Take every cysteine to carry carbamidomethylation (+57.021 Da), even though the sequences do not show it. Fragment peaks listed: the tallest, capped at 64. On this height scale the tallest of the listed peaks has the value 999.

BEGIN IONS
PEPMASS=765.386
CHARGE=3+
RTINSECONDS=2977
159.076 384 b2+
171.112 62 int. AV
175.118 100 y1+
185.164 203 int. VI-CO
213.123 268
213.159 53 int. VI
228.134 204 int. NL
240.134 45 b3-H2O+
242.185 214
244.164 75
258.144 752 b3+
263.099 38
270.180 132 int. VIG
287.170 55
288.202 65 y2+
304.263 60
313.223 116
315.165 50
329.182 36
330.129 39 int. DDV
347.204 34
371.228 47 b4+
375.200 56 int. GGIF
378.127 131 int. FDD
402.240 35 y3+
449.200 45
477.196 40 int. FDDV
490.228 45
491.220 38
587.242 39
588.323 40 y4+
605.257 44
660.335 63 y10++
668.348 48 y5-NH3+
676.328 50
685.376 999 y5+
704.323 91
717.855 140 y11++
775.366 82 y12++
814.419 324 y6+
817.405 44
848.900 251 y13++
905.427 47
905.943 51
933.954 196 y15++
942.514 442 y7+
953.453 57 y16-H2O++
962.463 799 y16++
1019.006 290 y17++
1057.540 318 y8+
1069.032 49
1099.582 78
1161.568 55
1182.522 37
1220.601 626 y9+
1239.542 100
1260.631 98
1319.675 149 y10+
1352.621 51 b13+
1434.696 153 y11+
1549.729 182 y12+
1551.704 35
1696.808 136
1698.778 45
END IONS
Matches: {"SAVIGGIFDDVYDKEPWNLR": "99%"}
Modifications: none
Chemical formula: C105H156N26O32
Monoisotopic mass: 2293.1379 Da
Explained intensity: 78%
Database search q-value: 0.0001
Taxon: Toxoplasma gondii

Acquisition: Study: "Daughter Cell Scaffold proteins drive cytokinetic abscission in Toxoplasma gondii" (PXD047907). Sample organism: Toxoplasma gondii GT1. The study characterises Daughter Cell Scaffold proteins (DCS1, DCS2, PP2A-B2/DCS3) needed for cytokinetic abscission in Toxoplasma gondii tachyzoites. HA-tagged auxin-degradable strains and the parental Tir1 strain were used in anti-HA co-immunoprecipitations, with input and bound fractions analysed by mass spectrometry to find interacting partners. The sample: material: tachyzoites. Digestion: trypsin. The mass spectrometer used for acquisition was Q Exactive.